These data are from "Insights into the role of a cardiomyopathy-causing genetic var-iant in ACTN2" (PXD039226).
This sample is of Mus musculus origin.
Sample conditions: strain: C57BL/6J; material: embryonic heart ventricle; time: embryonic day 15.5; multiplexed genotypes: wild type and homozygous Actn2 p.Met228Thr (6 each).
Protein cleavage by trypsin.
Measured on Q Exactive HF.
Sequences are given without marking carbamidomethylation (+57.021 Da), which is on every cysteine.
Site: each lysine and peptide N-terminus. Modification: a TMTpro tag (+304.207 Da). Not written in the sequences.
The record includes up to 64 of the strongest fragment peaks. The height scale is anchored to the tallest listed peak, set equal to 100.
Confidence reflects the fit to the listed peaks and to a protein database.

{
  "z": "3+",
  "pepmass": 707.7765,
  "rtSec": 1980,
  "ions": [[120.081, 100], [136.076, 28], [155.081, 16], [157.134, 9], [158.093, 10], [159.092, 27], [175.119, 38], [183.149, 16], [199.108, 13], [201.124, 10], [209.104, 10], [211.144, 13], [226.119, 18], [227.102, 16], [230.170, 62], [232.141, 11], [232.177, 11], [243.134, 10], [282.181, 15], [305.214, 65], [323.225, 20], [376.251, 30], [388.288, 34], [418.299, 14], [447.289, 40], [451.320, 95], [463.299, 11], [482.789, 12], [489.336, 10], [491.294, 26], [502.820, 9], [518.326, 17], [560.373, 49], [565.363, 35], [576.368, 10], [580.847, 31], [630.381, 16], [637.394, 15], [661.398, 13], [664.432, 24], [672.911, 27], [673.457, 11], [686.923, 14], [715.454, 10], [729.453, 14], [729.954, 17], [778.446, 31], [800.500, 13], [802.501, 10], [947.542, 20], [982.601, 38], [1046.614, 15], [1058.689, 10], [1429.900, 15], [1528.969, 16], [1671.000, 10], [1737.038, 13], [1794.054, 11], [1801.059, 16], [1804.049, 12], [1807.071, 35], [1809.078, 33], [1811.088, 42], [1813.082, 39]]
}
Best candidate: WLGFRVPLAIVNK
Estimated confidence: confident
Molecular formula: C90[13C]14H167N21[15N]4O21
Monoisotopic mass: 2120.3119 Da
Mass error: -2.0 ppm
Share of listed intensity explained: 39%
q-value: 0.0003
Source protein: Cytoplasmic dynein 1 heavy chain 1 (Dync1h1, Q9JHU4)
Protein positions: 753-765
Residues whose order the peaks leave open: L2-G3, F4-R5
Explained peaks: {"120.081": "F immonium", "159.092": "W immonium", "282.181": "int. PLA", "305.214": "whole tag", "451.320": "y(1)", "463.299": "a(1)", "482.789": "b(5)++", "491.294": "b(1)", "565.363": "y(2)", "580.847": "b(7)++", "637.394": "b(8)++", "661.398": "b(3)", "664.432": "y(3)", "672.911": "b(9)++", "729.453": "b(10)++", "729.954": "b(10)++ isotope", "947.542": "b(5)-NH3", "1046.614": "b(6)-NH3", "1058.689": "y(7)", "1671.000": "b(12)"}